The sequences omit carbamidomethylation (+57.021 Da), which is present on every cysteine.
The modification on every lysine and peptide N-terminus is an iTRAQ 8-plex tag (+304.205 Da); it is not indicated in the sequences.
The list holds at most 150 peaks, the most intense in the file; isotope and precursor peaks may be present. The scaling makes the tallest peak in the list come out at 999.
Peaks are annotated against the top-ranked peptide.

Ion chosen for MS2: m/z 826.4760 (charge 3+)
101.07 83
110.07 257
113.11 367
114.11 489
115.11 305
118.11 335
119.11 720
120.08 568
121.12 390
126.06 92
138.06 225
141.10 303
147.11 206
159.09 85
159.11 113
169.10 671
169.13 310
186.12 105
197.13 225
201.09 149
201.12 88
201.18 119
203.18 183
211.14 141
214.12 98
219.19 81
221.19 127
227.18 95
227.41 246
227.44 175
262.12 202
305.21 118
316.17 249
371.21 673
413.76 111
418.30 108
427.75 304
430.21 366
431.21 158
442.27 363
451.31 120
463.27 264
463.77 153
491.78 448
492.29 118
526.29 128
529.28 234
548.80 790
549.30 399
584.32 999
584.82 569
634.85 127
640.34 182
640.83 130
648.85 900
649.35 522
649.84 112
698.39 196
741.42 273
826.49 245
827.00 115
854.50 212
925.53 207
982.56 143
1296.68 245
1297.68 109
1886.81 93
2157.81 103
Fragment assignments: 442.27: b1; 741.42: b4; 371.21: b4^2; 854.50: b5; 427.75: b5^2; 925.53: b6; 463.27: b6^2; 982.56: b7; 491.78: b7^2; 548.80: b8^2; 584.32: b9^2; 1296.68: b10; 648.85: b10^2; 698.39: b11^2; 640.34: b10-NH3^2; 141.10: PA-CO internal; 169.10: PA internal; 169.13: PV-CO internal; 186.12: NV-CO internal; 197.13: PV internal; 201.09: AE internal; 211.14: LP internal; 214.12: NV internal; 227.18: IL internal; 262.12: FN internal; 316.17: PAF internal; 430.21: PAFN internal; 529.28: PAFNV internal; 110.07: immonium H; 305.21: intact tag; 113.11: reporter; 114.11: reporter; 115.11: reporter; 118.11: reporter; 119.11: reporter; 121.12: reporter; 463.77: b6^2 iso1; 492.29: b7^2 iso1; 549.30: b8^2 iso1; 584.82: b9^2 iso1; 649.35: b10^2 iso1; 1297.68: b10 iso1
Candidate: HIADLAGNAEVILPVPAFNVI
Match probability: 90%
Modifications: only the fixed ones
Molecular formula: C108[13C]7H185N28[15N]O31
Backbone bonds with an ion: 9 of 20
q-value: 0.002
Cleavage: one end was not made by the enzyme
Order not shown by the fragments: I2-D4, I12-I21

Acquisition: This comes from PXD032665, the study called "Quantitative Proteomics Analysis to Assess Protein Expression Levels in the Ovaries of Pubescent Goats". The biological source of the sample is Capra hircus. Conditions of this sample: strain: Anhui white goat; material: ovary; itraq mix: prepubertal and pubertal ovaries. Digestion: trypsin. For these measurements the instrument was Q Exactive HF.